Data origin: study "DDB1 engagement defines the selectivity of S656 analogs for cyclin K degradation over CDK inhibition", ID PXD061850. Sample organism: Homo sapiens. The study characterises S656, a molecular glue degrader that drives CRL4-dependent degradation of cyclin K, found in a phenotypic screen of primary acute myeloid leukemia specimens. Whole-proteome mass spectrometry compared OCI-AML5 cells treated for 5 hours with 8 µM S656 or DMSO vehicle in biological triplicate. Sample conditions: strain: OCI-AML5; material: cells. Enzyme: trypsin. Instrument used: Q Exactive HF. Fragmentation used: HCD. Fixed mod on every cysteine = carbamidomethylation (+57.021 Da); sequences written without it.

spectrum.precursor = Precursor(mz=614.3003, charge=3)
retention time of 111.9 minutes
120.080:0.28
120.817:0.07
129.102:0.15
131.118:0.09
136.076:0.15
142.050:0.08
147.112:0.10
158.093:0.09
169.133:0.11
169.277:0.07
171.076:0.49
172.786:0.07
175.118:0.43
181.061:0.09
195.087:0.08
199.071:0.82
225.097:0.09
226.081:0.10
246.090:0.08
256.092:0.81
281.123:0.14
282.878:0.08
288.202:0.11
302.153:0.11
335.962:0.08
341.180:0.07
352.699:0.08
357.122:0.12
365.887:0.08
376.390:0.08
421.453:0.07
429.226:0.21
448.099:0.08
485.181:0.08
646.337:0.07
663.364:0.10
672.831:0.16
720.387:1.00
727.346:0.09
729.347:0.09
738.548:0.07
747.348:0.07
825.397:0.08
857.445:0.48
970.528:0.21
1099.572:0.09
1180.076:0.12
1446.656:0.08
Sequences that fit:
1. [Delta:H(2)C(2)]-DGGLQNMELHGMIMLR (0.90)
Modifications: an acetaldehyde adduct on the N-terminus
Precursor error: -0.2 ppm
Explained intensity: 66%
Species: Homo sapiens
Precursor neutral mass: 1839.879 Da
Explained peaks: 175.118 [y1]; 288.202 [y2]; 663.364 [y5]; 720.387 [y6]; 857.445 [y7]; 429.226 [y7^2]; 970.528 [y8]; 1099.572 [y9]; 672.831 [y11^2]; 142.050 [b1]; 199.071 [b2]; 256.092 [b3]; 158.093 [y1-NH3]; 646.337 [y5-NH3]; 181.061 [b2-H2O]; 171.076 [a2]; 195.087 [HG internal]; 246.090 [NM internal]; 302.153 [GMI internal]